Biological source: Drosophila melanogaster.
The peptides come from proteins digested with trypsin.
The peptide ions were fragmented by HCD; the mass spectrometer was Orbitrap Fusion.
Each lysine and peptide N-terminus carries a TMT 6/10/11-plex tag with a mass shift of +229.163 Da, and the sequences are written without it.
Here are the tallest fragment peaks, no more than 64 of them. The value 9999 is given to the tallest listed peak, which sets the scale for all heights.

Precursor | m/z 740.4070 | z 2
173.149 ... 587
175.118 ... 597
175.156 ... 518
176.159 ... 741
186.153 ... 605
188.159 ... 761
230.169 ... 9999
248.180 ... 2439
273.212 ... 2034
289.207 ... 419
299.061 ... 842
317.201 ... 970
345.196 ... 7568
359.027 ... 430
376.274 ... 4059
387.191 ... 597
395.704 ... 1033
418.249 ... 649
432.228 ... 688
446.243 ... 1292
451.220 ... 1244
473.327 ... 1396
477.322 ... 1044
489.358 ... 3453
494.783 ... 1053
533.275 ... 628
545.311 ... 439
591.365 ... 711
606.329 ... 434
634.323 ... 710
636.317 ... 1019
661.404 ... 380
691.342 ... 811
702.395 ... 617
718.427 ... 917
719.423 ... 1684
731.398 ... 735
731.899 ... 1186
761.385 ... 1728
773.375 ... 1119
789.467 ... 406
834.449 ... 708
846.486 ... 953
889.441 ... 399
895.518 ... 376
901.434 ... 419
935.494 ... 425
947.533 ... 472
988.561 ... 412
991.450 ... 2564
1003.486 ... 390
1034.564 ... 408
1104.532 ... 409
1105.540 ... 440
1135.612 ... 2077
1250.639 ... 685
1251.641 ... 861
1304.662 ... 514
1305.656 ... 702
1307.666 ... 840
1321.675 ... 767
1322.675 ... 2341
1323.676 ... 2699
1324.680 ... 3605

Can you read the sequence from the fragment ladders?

The precursor ion at m/z 740.4070 carries charge 2+, so its neutral mass is 1478.799 Da.

Take water plus a proton (19.018) as the start and read the y series from the C-terminus:
y1 376.274: +357.256 = K(+229.16)
y2 489.358: +113.084 = L/I
y4 661.404: +172.046 = a gap (could be D + G, in either order)
y5 718.427: +57.023 = G
y6 789.467: +71.040 = A
y7 846.486: +57.019 = G
y8 947.533: +101.047 = T
y9 1034.564: +87.031 = S
Beyond the last y ion, up to the whole peptide (MH+): 445.24 = a gap (could be C + L/I, or D + T, or E + S, after taking off the terminal +229.16, in either order)

With a proton (1.007) as the starting point, the b ladder from the N-terminus reads:
b1 317.201: +316.194 = S with the terminal +229.16
b2 446.243: +129.042 = E
b3 533.275: +87.032 = S
b4 634.323: +101.048 = T
b5 691.342: +57.019 = G
b? 991.450: +300.108 = a gap (could be H + Y, or N + W, in either order)
b? 1104.532: +113.082 = L/I
Subtracting water and the last b ion from MH+: 357.26 = K(+229.16)

Together the steps give SESTGAG<172.046>LK, with each open stretch written as its mass. Read L as L or I.

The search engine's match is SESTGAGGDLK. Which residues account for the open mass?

Gap 172.046 -> GD (172.048)
Its calculated mass is 1478.798 Da, and the precursor gives 1478.799.

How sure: 0.99
Peak assignments:
376.274	y1
489.358	y2
661.404	y4
718.427	y5
789.467	y6
846.486	y7
947.533	y8
1034.564	y9
317.201	b1
446.243	b2
533.275	b3
634.323	b4
691.342	b5
991.450	b9
1104.532	b10
289.207	a1
418.249	a2
606.329	a4
731.398	p-H2O++
230.169	cleaved tag
731.899	p-H2O++ iso1
1105.540	b10 iso1
Further peaks fit a co-eluting peptide: DSLTDQNTK/2 at m/z 740.41, with b2 432.228, y2 477.322, b3 545.311, y3 591.365, y4 719.423, b5 761.385, y5 834.449, b6 889.441, y6 935.494, b7 1003.486, y8 1135.612